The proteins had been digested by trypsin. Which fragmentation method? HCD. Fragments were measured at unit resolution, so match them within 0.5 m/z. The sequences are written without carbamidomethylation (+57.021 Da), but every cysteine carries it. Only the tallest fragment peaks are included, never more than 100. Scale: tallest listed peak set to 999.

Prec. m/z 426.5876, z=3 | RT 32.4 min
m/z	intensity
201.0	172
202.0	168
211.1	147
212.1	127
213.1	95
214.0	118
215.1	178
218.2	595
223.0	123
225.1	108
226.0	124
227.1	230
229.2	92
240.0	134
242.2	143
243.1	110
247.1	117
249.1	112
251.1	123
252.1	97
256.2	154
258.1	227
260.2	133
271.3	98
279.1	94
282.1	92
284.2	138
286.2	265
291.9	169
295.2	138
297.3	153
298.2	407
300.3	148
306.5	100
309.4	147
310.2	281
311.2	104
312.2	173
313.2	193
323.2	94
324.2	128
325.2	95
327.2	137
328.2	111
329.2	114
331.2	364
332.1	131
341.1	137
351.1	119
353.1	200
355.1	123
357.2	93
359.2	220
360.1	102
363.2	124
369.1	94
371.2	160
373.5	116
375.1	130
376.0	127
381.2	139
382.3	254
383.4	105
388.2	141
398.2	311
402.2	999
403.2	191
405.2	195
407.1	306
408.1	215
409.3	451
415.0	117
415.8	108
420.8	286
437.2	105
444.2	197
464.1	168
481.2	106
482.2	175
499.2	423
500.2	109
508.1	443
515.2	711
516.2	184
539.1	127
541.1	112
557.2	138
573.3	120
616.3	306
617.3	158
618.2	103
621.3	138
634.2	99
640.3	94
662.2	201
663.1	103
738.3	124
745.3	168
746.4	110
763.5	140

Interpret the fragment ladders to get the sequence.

The precursor is at m/z 426.5876, its charge is 3+, and its neutral mass is 1276.741 Da.

y ions read from the C-terminal end; the starting point is water plus a proton (19.018):
y2 218.2: +199.2 = a gap consistent with A + K/Q
y3 331.2: +113.0 = L/I
y4 402.2: +71.0 = A
y5 515.2: +113.0 = L/I
y6 616.3: +101.1 = T
End of the y ladder to MH+: 661.4 = an unread stretch

b series, reading in from the N-terminus, initial value a proton (1.007):
b2 242.2: +241.2 = a gap consistent with K/Q + L/I
b3 371.2: +129.0 = E
b4 499.2: +128.0 = K/Q
b5 662.2: +163.0 = Y

Together the steps give [241.2]E(K/Q)YTLAL[199.2], with each open stretch written as its mass. Mass does not tell L from I, so L stands for either.

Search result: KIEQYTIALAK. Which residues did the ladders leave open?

241.2: KI, 241.179 by calculation
199.2: AK, 199.132 by calculation
Whole peptide: calculated 1276.739 Da, measured 1276.741.

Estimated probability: 99%
Ions assigned:
218.2 → y2
331.2 → y3
402.2 → y4
515.2 → y5
258.1 → y5 2+
616.3 → y6
242.2 → b2
371.2 → b3
499.2 → b4
662.2 → b5
382.3 → b6 2+
313.2 → y3-H2O
353.1 → b3-H2O
481.2 → b4-H2O
482.2 → b4-NH3
403.2 → y4 iso1
500.2 → b4 iso1
516.2 → y5 iso1
617.3 → y6 iso1
663.1 → b5 iso1